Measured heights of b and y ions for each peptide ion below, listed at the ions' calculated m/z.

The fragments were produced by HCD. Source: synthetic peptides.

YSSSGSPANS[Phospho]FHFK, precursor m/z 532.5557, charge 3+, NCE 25
[
147.113|14 y1
251.103|74 b2
294.181|18 y2
431.240|15 y3
514.224|84 y8++
557.740|15 y9++
569.220|7 b6
578.309|6 y4
586.250|28 y10++
629.766|31 y11++
673.282|100 y12++
716.798|67 y13++
745.307|6 y5
859.350|10 y6
1027.440|47 y8
]

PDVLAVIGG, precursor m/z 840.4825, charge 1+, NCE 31
[
213.087|26 b2
246.145|4 y3
312.155|71 b3
425.239|32 b4
496.277|100 b5
595.345|58 b6
708.429|6 b7
765.451|1 b8
]

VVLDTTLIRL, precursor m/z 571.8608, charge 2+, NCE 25
[
132.102|2 y1
199.144|100 b2
288.203|11 y2
312.228|13 b3
401.287|11 y3
427.255|9 b4
472.792|11 y8++
506.314|8 b9++
514.371|9 y4
522.327|3 y9++
528.303|4 b5
615.419|14 y5
629.350|2 b6
716.466|20 y6
742.435|2 b7
831.493|39 y7
855.519|1 b8
944.578|97 y8
1043.646|5 y9
]

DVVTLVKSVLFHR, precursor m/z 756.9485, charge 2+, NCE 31
[
175.119|39 y1
215.103|33 b2
312.178|11 y2
314.171|28 b3
415.219|50 b4
459.246|17 y3
528.303|22 b5
549.843|17 y9++
572.330|17 y4
600.367|39 y10++
627.371|11 b6
649.901|22 y11++
671.399|17 y5
758.431|72 y6
886.526|100 y7
985.594|72 y8
1098.678|33 y9
1199.726|39 y10
1298.794|11 y11
]

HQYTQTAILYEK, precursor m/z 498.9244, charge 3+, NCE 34
[
147.113|88 y1
265.622|6 b4++
266.125|58 b2
276.155|47 y2
429.188|28 b3
439.219|83 y3
530.236|29 b4
552.303|100 y4
665.387|69 y5
736.424|33 y6
759.342|7 b6
830.379|15 b7
837.472|19 y7
943.463|4 b8
]

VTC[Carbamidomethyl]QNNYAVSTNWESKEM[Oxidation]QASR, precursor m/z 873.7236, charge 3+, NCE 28
[
175.119|8 y1
201.123|21 b2
333.188|6 y3
476.729|15 y8++
541.251|6 y9++
603.255|6 b5
634.290|12 y10++
691.312|6 y11++
737.325|17 y6
741.836|12 y12++
785.352|65 y13++
834.886|42 y14++
865.420|31 y7
870.404|100 y15++
951.936|52 y16++
952.452|65 y8
1008.958|33 y17++
1065.979|60 y18++
1081.494|12 y9
1130.008|29 y19++
1210.024|31 y20++
1267.574|8 y10
1569.696|21 y13
]

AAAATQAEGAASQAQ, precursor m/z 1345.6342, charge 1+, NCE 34
[
143.081|24 b2
147.076|29 y1
214.119|74 b3
218.114|45 y2
285.156|78 b4
346.172|24 y3
386.203|49 b5
433.204|32 y4
504.241|24 y5
514.262|100 b6
575.278|7 y6
585.299|84 b7
632.300|18 y7
714.342|34 b8
761.342|11 y8
771.363|77 b9
832.380|6 y9
842.400|53 b10
913.437|15 b11
1000.469|6 b12
1128.528|4 b13
]

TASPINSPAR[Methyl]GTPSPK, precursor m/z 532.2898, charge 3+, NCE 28
[
173.092|32 b2
244.166|12 y2
260.124|8 b3
428.250|4 y4
462.767|5 y9++
506.283|10 y10++
563.304|46 y11++
619.846|30 y12++
668.373|100 y13++
711.889|86 y14++
747.407|8 y15++
924.526|4 y9
1011.558|3 y10
1125.601|4 y11
]

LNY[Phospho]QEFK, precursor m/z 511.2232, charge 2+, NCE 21
[
147.113|29 y1
228.134|43 b2
294.181|43 y2
423.224|4 y3
454.681|26 y6++
471.164|11 b3
551.282|15 y4
599.223|4 b4
728.265|27 b5
794.312|100 y5
875.333|5 b6
908.355|94 y6
]

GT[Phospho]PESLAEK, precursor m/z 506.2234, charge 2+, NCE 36
[
147.113|78 y1
239.043|11 b2
276.155|28 y2
347.193|39 y3
387.206|100 y7++
460.277|15 y4
547.309|73 y5
676.351|76 y6
773.404|83 y7
]

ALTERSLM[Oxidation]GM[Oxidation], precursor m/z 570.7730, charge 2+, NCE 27
[
166.053|29 y1
185.128|33 b2
223.075|77 y2
286.176|8 b3
370.110|28 y3
415.219|1 b4
459.739|2 b8++
478.712|28 y8++
483.194|3 y4
488.250|4 b9++
535.254|8 y9++
570.226|6 y5
571.320|12 b5
658.352|6 b6
726.327|16 y6
771.436|29 b7
855.370|22 y7
918.471|76 b8
956.418|100 y8
975.493|22 b9
]

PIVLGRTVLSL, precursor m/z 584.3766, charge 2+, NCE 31
[
132.102|8 y1
211.144|83 b2
219.134|27 y2
310.213|38 b3
332.218|3 y3
369.237|5 b7++
418.771|15 b8++
423.297|6 b4
475.313|13 b9++
518.829|10 b10++
636.419|2 b6
688.435|2 y6
737.467|3 b7
745.457|39 y7
836.535|13 b8
858.541|51 y8
949.619|19 b9
957.609|100 y9
1036.651|4 b10
1070.693|13 y10
]

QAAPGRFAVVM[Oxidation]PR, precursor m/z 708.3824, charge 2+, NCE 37
[
175.119|64 y1
200.103|100 b2
271.140|73 b3
272.172|67 y2
400.214|5 b8++
419.207|8 y3
449.748|5 b9++
518.276|8 y4
573.316|9 y10++
581.315|14 b6
617.344|6 y5
644.353|35 y12++
688.381|12 y6
799.421|17 b8
835.449|17 y7
898.489|35 b9
997.558|56 b10
1144.593|14 b11
]

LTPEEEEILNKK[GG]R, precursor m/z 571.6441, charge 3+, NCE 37
[
175.119|26 y1
215.139|30 b2
273.180|4 y3++
330.201|7 y4++
386.743|9 y5++
417.257|24 y2
443.285|8 y6++
507.806|10 y7++
545.352|31 y3
572.328|13 y8++
636.849|33 y9++
659.395|100 y4
699.320|6 b6
701.370|48 y10++
749.897|49 y11++
772.479|99 y5
885.563|42 y6
1014.605|38 y7
1143.648|33 y8
1272.691|32 y9
1401.733|12 y10
]